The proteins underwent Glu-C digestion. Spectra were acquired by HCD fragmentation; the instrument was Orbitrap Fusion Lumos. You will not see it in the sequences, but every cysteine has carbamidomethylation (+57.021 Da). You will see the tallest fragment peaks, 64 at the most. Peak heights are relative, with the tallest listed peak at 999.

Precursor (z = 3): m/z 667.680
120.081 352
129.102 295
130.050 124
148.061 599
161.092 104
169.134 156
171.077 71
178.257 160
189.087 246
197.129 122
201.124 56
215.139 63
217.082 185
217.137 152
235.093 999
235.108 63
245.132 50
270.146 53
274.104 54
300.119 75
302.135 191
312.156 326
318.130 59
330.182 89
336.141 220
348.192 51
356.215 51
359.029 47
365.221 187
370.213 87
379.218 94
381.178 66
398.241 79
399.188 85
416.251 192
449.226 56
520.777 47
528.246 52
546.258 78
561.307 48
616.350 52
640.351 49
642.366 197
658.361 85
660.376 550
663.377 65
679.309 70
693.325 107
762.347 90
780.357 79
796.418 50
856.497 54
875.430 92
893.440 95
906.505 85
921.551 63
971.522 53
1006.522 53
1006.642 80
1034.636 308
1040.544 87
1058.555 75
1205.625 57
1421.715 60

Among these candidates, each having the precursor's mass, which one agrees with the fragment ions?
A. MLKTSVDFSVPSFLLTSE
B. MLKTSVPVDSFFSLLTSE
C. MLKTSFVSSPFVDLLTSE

B, sequence MLKTSVPVDSFFSLLTSE.

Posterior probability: 99%
Assignments:
| m/z | ion |
|---|---|
| 120.081 | imm F |
| 130.050 | y1-H2O |
| 148.061 | y1 |
| 161.092 | internal TS-CO |
| 169.134 | internal VP-CO |
| 171.077 | internal TS-H2O |
| 189.087 | internal TS |
| 197.129 | internal VP |
| 201.124 | internal SL |
| 215.139 | internal LT |
| 217.082 | y2-H2O |
| 217.137 | a2 |
| 235.093 | y2 |
| 235.108 | internal SF |
| 245.132 | b2 |
| 302.135 | internal VDS |
| 312.156 | internal PVD |
| 318.130 | y3-H2O |
| 330.182 | internal FSL-H2O |
| 336.141 | y3 |
| 348.192 | internal FSL |
| 370.213 | b7-H2O²⁺ |
| 379.218 | b7²⁺ |
| 399.188 | internal PVDS |
| 416.251 | internal KTSV |
| 449.226 | y4 |
| 520.777 | b10-H2O²⁺ |
| 546.258 | internal PVDSF |
| 561.307 | b5 |
| 642.366 | b6-H2O |
| 660.376 | b6 |
| 693.325 | internal PVDSFF |
| 856.497 | b8 |
| 971.522 | b9 |
| 1040.544 | b10-H2O |
| 1058.555 | b10 |
| 1205.625 | b11 |
| 1421.715 | b13-H2O |